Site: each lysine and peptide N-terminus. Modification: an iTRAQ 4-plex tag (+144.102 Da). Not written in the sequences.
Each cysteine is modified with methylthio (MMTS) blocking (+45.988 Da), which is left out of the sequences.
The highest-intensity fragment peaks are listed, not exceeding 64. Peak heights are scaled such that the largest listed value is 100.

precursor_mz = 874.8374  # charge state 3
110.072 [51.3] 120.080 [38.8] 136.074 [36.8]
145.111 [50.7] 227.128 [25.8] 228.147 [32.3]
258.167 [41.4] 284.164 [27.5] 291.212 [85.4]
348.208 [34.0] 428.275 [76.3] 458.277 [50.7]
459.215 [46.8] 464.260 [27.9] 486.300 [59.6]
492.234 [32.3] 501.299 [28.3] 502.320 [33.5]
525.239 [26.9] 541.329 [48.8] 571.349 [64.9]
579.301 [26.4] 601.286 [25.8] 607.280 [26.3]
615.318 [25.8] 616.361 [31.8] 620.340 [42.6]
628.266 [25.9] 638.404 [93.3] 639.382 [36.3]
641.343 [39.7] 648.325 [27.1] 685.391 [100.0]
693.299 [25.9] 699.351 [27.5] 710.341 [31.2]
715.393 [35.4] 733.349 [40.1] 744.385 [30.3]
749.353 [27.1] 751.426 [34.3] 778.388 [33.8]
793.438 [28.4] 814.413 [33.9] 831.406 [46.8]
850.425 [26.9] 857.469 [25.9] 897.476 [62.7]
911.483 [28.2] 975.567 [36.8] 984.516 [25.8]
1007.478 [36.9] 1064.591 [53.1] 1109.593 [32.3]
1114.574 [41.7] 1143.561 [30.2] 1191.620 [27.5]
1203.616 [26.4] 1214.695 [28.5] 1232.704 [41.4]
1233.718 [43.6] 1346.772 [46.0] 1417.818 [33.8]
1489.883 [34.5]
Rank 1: ALEINPDYTVALLNISLPLHK
Reliability: 90%
Modified residues: only the fixed ones; Formula: C116[13C]6H200N28[15N]2O33; Error: -5.0 ppm; Share of listed intensity explained: 26%; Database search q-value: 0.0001; Protein match: DUF29 family protein (DN052_09745, A0A2W1KN09); Order taken from the database: A1-E3, P6-D7, Y8-L17, P18-L19
Ions assigned: y1 291.212, y2 428.275, y4 638.404, b3 458.277, b4 571.349, b5 685.391, b7 897.476, b9-H2O 1143.561, imm H 110.072, imm Y 136.074

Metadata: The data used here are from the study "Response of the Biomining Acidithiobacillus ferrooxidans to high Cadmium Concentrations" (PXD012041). This sample is of Acidithiobacillus ferrooxidans ATCC 53993 origin. Cells washed, sonicated; proteins precipitated, reduced (TCEP), alkylated (MMTS), trypsin-digested, iTRAQ 4-plex labelled (114 control, 115 adapted 100 mM CdSO4, 116 75 mM CdSO4 shock), pooled; nanoLC C18 250 min gradient, TripleTOF 5600 IDA. The sample: strain: ATCC 53993; material: cells; itraq mix: control (114), adapted to 100 mM CdSO4 (115), 60 min shock in 75 mM CdSO4 (116). Cleavage enzyme: trypsin. MS used: TripleTOF 5600.